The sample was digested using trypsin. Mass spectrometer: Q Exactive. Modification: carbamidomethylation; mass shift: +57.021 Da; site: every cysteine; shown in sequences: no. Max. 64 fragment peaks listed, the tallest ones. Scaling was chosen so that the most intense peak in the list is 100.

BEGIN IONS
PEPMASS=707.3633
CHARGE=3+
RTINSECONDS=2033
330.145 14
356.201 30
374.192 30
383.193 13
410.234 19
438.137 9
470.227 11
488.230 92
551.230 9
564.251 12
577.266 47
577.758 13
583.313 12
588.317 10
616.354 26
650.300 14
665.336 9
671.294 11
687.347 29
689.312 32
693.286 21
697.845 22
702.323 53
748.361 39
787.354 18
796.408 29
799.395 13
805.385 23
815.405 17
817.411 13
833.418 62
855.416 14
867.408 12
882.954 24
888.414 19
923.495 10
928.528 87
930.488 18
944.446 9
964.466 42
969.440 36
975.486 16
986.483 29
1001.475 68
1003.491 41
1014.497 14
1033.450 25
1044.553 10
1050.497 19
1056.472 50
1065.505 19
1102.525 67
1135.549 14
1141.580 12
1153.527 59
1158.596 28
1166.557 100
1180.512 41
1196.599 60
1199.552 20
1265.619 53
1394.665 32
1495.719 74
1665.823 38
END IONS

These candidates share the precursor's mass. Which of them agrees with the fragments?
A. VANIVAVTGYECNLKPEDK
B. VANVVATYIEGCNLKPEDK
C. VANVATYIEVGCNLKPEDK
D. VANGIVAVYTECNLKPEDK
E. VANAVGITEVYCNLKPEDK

Candidate E.

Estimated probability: 0.99
Peak assignments: 488.230 y4; 1003.491 y8; 1166.557 y9; 1265.619 y10; 1394.665 y11; 697.845 y11++; 1495.719 y12; 748.361 y12++; 1665.823 y14; 833.418 y14++; 882.954 y15++; 975.486 y17++; 470.227 y4-H2O; 356.201 y6-H2O++; 689.312 y11-NH3++; 551.230 internal-YCNL